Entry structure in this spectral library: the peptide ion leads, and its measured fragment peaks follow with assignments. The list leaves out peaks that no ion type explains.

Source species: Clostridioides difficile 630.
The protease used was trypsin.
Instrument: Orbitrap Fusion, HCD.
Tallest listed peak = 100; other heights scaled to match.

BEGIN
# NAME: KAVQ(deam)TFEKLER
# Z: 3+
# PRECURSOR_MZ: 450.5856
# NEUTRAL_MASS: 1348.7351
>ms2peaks
171.1127 = 46 "internal-AV"
175.1189 = 65 "y1"
183.1125 = 17 "b2-NH3"
201.1230 = 22 "internal-VQ(deam)-CO"
221.1290 = 19 "internal-TF-CO"
229.1183 = 21 "internal-VQ(deam)"
249.1231 = 17 "internal-TF"
277.1185 = 10 "internal-FE"
304.1613 = 31 "y2"
411.2276 = 28 "y6++"
417.2458 = 83 "y3"
461.7551 = 26 "y7++"
511.2848 = 16 "b5-H2O"
517.2696 = 31 "y8-H2O++"
526.2718 = 19 "y8++"
529.3002 = 15 "b5"
545.3414 = 100 "y4"
575.8111 = 14 "y9++"
611.3325 = 16 "y10++"
656.3763 = 15 "y5-H2O"
657.3605 = 11 "y5-NH3"
674.3841 = 73 "y5"
821.4524 = 53 "y6"
922.4998 = 65 "y7"
1033.5315 = 20 "y8-H2O"
1051.5426 = 65 "y8"
END
Probability correct: 0.99

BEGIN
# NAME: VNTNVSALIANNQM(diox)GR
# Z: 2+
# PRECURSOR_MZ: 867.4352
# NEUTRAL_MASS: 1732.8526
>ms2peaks
186.1232 = 8 "a2"
197.0917 = 5 "b2-NH3"
214.1183 = 22 "b2"
216.0976 = 18 "internal-NT"
232.1421 = 4 "y2"
297.1556 = 6 "b3-H2O"
315.1662 = 15 "b3"
395.1678 = 7 "y3"
411.2001 = 11 "b4-H2O"
412.1832 = 5 "b4-NH3"
429.2120 = 16 "b4"
511.2554 = 4 "b5-NH3"
523.2318 = 5 "y4"
528.2764 = 7 "b5"
637.2789 = 7 "y5"
734.2886 = 6 "y6-NH3"
751.3121 = 19 "y6"
805.3266 = 8 "y7-NH3"
822.3528 = 63 "y7"
935.4370 = 54 "y8"
1048.5214 = 37 "y9"
1119.5518 = 30 "y10"
1206.5894 = 100 "y11"
1305.6655 = 15 "y12"
1419.7075 = 8 "y13"
END
Probability correct: 0.90